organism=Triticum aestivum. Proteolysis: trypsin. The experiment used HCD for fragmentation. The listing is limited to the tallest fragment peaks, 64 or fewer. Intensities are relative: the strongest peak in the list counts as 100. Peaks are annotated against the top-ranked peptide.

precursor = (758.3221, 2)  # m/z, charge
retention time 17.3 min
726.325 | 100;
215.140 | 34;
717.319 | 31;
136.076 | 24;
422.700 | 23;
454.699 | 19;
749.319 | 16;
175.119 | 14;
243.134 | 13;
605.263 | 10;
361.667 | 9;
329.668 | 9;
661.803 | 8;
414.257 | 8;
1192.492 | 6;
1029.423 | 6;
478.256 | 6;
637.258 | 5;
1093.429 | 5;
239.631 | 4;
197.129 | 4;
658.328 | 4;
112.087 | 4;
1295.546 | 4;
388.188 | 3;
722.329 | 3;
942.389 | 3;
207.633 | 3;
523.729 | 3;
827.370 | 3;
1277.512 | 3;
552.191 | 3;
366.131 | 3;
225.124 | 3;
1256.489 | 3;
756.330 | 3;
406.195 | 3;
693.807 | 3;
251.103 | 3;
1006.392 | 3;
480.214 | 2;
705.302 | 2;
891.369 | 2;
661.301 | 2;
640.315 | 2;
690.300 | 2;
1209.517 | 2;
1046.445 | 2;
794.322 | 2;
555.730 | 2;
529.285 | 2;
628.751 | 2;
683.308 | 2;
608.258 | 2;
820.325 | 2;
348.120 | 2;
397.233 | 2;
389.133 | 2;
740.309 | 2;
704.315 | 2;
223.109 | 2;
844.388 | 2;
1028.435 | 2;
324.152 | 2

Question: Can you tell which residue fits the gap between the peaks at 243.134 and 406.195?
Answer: A difference of 163.061 is observed; it matches tyrosine (Y), residue mass 163.063.

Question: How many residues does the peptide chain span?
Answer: The peptide has 12 residues.

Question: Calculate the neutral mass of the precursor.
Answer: 1514.630 Da. Working: subtract the proton mass 1.00728 from the m/z, then multiply by 2.

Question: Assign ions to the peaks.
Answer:
  726.33 parent-CH4SO^2+
  215.14 a2
  136.08 imm(Y)
  422.70 y7-CH4SO^2+
  454.70 y7^2+
  749.32 parent-H2O^2+
  175.12 y1
  243.13 b2
  605.26 y10-CH4SO^2+
  661.80 y11-CH4SO^2+
  414.26 y3-CH4SO
  478.26 y3
  637.26 y10^2+
  1093.43 y9-NH3
  658.33 y5-CH4SO
  112.09 imm(R-NH3)
  388.19 b3-H2O
  722.33 y5
  523.73 y9-CH4SO^2+
  366.13 internal YSD
  225.12 b2-H2O
  1256.49 y10-NH3
  406.20 b3
  693.81 y11^2+
  1006.39 y8-NH3
  705.30 y5-NH3
  891.37 y7-NH3
  1209.52 y10-CH4SO
  794.32 b7
  555.73 y9^2+
  529.29 y4-CH4SO
  628.75 y10-NH3^2+
  608.26 b5
  820.33 y6-NH3
  348.12 internal YSD-H2O
  389.13 internal SDAD
  704.32 y5-H2O
  844.39 y7-CH4SO

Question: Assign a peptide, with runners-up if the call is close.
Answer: EIYSDADEDM[+15.9949]RR
Reliability: 99%

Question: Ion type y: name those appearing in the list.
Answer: y1, y3, y5, y7, y9, y10 and y11.

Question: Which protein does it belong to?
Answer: Protein SGT1 homolog (A0A3B6GRW0), residues 371 to 382; number of other genes with the same peptide: 9.

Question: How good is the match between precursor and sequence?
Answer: The theoretical m/z is 758.3226, which gives an error of -0.7 ppm.

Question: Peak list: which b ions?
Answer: b2, b3, b5 and b7.